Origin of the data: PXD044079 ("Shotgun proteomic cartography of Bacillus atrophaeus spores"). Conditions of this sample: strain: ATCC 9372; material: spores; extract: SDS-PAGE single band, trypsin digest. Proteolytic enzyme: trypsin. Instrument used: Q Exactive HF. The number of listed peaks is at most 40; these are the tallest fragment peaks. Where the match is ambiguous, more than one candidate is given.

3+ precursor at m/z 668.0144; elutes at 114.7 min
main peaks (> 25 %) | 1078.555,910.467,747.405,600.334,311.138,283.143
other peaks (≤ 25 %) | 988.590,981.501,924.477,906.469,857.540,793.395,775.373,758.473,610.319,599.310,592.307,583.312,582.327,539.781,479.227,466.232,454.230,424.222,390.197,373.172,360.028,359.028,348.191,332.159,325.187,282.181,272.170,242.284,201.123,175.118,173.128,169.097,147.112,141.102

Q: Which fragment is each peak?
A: 147.112 y1 +K, 390.197 y3 +NE, 600.334 y5 +PI, 747.405 y6 +F, 910.467 y7 +Y, 981.501 y8 +A, 1078.555 y9 +P, 539.781 y9^2, 311.138 b2 +YF, 424.222 b3 +L, 610.319 b5 +SV, 924.477 b8 +ISN, 373.172 y3-17, 582.327 y5-18, 583.312 y5-17, 592.307 b5-18, 906.469 b8-18, 283.143 a2, 141.102 int. PA-28, 169.097 int. PA, 325.187 int. PIN, 332.159 int. PAY, 454.230 int. PINE, 479.227 int. PAYF

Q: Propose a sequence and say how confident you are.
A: {"YFLSVISNPAYFPINEK": "99%"}
Further peaks fit a co-eluting peptide: SLFMVGGIGLTLK (2+, m/z 668.39): 201.123 b2, 348.191 b3, 758.473 y8, 857.540 y9, 988.590 y10